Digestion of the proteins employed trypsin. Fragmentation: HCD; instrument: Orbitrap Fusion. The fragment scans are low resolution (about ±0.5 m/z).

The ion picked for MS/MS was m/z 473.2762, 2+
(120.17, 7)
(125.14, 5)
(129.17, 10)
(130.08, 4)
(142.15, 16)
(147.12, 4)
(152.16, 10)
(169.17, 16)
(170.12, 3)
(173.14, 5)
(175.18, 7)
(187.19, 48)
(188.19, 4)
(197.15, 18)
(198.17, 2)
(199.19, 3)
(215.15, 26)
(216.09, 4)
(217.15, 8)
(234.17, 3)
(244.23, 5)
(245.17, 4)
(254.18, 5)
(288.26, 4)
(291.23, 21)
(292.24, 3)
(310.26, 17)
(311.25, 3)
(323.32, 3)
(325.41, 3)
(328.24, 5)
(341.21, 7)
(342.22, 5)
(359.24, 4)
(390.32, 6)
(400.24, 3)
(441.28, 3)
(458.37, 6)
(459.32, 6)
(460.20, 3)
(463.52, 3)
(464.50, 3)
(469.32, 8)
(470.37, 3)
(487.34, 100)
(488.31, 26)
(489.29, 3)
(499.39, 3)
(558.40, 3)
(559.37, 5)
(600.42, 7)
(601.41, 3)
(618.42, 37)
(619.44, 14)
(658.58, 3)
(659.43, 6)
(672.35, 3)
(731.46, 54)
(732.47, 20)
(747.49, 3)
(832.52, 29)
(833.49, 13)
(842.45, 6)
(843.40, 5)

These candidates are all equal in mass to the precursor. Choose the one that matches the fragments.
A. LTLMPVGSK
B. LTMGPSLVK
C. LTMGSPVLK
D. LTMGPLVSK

The peptide is LTLMPVGSK (A). Looking at matched b and y ions, we get 12 for A, 6 for B, 6 for C and 6 for D.

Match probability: 99%
Fragment ions: [(129.17, "y1-18"), (147.12, "y1"), (187.19, "a2"), (197.15, "b2-18"), (215.15, "b2"), (217.15, "y2-17"), (234.17, "y2"), (244.23, "y5(2+)"), (291.23, "y3"), (310.26, "b3-18"), (328.24, "b3"), (390.32, "y4"), (441.28, "b4-18"), (459.32, "b4"), (469.32, "y5-18"), (487.34, "y5"), (488.31, "y5 isotope"), (600.42, "y6-18"), (618.42, "y6"), (619.44, "y6 isotope"), (731.46, "y7"), (732.47, "y7 isotope"), (832.52, "y8"), (833.49, "y8 isotope")]